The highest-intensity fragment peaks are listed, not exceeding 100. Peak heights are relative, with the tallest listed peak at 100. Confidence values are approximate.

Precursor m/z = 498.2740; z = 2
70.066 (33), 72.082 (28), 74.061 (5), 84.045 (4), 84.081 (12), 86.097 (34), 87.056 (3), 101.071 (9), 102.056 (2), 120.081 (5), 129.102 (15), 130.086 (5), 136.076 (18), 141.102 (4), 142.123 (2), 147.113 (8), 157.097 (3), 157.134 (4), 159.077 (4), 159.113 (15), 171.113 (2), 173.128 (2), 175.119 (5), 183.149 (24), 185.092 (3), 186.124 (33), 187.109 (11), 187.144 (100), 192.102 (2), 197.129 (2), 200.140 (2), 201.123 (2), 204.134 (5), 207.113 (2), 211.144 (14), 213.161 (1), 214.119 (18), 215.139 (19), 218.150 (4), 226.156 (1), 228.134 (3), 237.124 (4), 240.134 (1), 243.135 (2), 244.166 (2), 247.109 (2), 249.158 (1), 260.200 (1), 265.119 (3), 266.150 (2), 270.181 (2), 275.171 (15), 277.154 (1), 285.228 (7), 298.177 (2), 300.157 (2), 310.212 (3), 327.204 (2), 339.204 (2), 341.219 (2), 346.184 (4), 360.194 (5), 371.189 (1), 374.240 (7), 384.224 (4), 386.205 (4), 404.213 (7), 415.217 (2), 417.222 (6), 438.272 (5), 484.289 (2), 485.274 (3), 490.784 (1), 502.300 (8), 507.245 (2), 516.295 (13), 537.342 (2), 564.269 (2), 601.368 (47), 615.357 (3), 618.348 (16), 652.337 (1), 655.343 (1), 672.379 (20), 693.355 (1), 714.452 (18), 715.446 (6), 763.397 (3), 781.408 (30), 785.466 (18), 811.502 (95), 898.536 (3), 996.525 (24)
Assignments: 147.113 (y_1 +K), 218.150 (y_2 +A), 404.213 (y_3 +E[Carbamidomethyl]), 618.348 (y_5 +TL), 781.408 (y_6 +Y), 215.139 (b_2 +TL), 129.102 (y_1-H2O), 130.086 (y_1-NH3), 200.140 (y_2-H2O), 201.123 (y_2-NH3), 386.205 (y_3-H2O), 763.397 (y_6-H2O), 197.129 (b_2-H2O), 360.194 (b_3-H2O), 74.061 (a_1), 187.144 (a_2), 371.189 (int LE[Carbamidomethyl]A), 564.269 (int YTLE[Carbamidomethyl]), 84.081 (immonium K-NH3), 86.097 (immonium L/I), 136.076 (immonium Y)
Ranking:
#1 TLYTLE[Carbamidomethyl]AK: 0.75
Precursor neutral mass: 994.533 Da

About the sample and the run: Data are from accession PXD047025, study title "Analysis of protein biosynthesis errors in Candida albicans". Sample from Candida albicans. The study develops mass spectrometry and bioinformatics pipelines to detect low-level amino acid misincorporation across the Candida albicans proteome. It compares a wild-type strain with an engineered strain that misincorporates leucine at high levels at CUG codons. Each lysate was split into 8 gel fractions, and the fractions were reinjected using exclusion lists. Sample details: strain: T0; genotype: wild type; material: cells; medium: YPD; time: exponential phase (OD 1.0-1.5). Cleavage enzyme: trypsin. Tandem mass spectra were obtained on Q Exactive.